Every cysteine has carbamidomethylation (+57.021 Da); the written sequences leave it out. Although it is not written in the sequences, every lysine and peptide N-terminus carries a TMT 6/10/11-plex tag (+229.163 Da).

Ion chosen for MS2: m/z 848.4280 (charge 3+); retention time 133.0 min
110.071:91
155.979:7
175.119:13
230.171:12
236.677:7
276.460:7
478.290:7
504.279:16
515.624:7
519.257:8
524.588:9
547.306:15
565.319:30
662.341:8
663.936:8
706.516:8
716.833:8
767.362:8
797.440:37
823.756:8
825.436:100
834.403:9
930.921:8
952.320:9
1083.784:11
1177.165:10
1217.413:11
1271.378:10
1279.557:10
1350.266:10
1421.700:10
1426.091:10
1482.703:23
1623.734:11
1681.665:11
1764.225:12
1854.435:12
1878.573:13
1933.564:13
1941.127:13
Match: TFSPYHVSLFATEQSDISER 0.90
Modifications: only the fixed ones
Theoretical neutral mass: 2542.2543 Da
Bond coverage: 7 of 19
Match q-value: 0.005
Neutral mass: 2542.262 Da
Stretches of unproven order: T1-F2, P4-Y5, H6-V7, S8-E13, Q14-D16, I17-E19
Annotation:
175.12  y(1)
504.28  y(4)
834.40  y(7)
1482.70  y(13)
478.29  b(2)
565.32  b(3)
825.44  b(5)
547.31  b(3)-H2O
797.44  a(5)
110.07  imm. H
230.17  intact tag

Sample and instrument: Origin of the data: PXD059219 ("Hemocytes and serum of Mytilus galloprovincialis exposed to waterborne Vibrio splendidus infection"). Material from Mytilus galloprovincialis was analysed. Conditions of this sample: run type: fraction series; material: hemocytes; tmt mix: 5 control and 5 Vibrio splendidus infected pools; fraction: high pH fraction 7. The peptides come from proteins digested with trypsin. The data come from LTQ Orbitrap Elite.